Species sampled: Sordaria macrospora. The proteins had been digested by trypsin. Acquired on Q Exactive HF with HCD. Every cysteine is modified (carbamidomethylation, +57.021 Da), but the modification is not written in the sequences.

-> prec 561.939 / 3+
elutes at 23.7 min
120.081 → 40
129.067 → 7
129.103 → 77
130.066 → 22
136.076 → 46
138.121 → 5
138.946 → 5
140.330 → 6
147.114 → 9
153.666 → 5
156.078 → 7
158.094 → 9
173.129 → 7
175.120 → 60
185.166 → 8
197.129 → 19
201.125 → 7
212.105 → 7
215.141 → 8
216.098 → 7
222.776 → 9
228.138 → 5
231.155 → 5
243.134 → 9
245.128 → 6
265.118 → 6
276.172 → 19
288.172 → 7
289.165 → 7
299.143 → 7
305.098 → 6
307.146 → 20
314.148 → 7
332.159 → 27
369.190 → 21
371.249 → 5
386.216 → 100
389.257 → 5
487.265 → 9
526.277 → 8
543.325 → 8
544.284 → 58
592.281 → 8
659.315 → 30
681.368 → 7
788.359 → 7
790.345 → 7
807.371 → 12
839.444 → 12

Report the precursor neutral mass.
1682.795 Da, the result of (m/z minus 1.00728) times 3.

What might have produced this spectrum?
FKLEYTNEDGTPNR (0.99)

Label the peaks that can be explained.
120.081 [immonium F], 136.076 [immonium Y], 158.094 [y1-NH3], 175.120 [y1], 212.105 [int(PN)], 215.141 [int(LE-CO)], 216.098 [int(TN)], 243.134 [int(LE)], 265.118 [int(YT)], 276.172 [b2], 289.165 [y2], 369.190 [y3-NH3], 371.249 [b3-H2O], 386.216 [y3], 389.257 [b3], 487.265 [y4], 526.277 [y5-H2O], 544.284 [y5], 659.315 [y6], 681.368 [b5], 788.359 [y7]

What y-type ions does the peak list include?
y1, y2, y3, y4, y5, y6 and y7.